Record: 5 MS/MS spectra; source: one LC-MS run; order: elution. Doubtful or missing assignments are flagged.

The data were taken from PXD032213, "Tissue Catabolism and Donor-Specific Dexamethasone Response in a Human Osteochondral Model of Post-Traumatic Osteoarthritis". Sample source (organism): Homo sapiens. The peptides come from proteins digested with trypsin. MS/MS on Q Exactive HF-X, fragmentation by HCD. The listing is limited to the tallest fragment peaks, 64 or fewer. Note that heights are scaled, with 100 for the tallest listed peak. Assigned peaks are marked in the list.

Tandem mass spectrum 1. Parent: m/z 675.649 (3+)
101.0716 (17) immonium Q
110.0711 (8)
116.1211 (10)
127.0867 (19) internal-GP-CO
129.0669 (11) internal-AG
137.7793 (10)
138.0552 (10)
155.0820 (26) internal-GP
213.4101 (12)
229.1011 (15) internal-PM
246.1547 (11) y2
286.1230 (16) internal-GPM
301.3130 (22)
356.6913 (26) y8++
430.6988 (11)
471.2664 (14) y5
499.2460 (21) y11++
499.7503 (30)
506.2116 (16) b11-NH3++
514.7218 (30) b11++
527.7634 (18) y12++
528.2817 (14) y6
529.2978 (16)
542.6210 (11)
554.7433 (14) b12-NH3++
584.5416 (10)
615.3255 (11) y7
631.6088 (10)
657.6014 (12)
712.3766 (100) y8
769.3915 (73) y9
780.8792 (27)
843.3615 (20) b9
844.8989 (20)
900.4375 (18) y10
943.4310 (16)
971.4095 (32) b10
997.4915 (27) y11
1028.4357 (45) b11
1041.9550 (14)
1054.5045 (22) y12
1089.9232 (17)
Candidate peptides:
#1 Q(+0.98)GDRGEAGAQGPMGPSGPAGAR (very weak)

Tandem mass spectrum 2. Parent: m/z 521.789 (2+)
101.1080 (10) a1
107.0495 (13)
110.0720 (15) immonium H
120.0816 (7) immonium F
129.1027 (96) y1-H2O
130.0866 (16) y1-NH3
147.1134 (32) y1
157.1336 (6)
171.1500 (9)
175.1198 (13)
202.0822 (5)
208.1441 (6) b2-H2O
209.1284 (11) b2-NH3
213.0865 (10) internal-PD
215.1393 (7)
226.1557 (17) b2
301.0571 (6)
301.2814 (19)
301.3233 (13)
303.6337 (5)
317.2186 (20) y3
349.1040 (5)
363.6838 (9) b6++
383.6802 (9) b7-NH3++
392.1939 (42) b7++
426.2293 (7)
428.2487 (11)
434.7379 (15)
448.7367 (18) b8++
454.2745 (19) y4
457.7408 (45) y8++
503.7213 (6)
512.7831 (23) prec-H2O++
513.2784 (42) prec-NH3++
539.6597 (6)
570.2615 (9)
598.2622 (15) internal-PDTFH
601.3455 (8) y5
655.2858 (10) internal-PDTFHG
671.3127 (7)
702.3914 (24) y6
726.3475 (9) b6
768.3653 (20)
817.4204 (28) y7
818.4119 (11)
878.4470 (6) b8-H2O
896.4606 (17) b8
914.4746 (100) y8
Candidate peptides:
#1 KPDTFHGLK (very strong)

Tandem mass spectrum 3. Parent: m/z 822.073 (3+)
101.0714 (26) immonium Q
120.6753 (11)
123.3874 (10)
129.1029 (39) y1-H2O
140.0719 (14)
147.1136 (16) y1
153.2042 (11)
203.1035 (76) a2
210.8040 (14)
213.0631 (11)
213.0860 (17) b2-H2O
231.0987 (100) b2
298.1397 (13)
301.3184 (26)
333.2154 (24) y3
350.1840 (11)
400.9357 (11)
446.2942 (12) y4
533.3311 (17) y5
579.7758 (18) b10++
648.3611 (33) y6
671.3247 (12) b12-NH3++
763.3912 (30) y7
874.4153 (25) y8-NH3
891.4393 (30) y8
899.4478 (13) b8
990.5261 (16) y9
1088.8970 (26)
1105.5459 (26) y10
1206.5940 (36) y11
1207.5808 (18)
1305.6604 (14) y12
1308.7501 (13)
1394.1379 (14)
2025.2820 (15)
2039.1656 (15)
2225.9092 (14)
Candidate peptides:
#1 TEIDKPSQMQVTDVQDN(+0.98)SISVK picked at isotope +1 (strong)

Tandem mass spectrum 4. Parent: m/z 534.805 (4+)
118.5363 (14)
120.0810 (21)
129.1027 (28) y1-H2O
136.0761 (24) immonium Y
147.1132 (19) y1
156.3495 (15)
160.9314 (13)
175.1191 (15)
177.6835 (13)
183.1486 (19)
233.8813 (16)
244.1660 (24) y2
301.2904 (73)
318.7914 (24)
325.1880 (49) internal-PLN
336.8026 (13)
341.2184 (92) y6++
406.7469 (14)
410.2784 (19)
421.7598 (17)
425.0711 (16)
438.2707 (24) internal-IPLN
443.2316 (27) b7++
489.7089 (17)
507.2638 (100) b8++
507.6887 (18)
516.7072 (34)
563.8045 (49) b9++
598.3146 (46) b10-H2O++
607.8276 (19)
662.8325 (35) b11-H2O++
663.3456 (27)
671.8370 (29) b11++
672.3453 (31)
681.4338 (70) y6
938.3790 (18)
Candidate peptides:
#1 RLYLSHN(+0.98)QLSEIPLNLPK (moderate)

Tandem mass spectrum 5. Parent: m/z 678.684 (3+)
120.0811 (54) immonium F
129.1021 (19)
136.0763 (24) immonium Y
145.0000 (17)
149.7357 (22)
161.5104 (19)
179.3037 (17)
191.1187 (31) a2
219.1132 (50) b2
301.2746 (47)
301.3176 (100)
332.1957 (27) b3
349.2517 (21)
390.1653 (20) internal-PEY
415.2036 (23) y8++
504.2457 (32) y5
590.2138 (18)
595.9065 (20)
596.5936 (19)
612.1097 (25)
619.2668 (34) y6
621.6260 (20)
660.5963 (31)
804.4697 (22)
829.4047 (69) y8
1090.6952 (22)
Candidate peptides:
#1 AFLASPEYVNLPIN(+0.98)GN(+0.98)GKQ (moderate)
#2 AFLASPEYVNLPIN(+0.98)GNGKQ(+0.98) (very weak)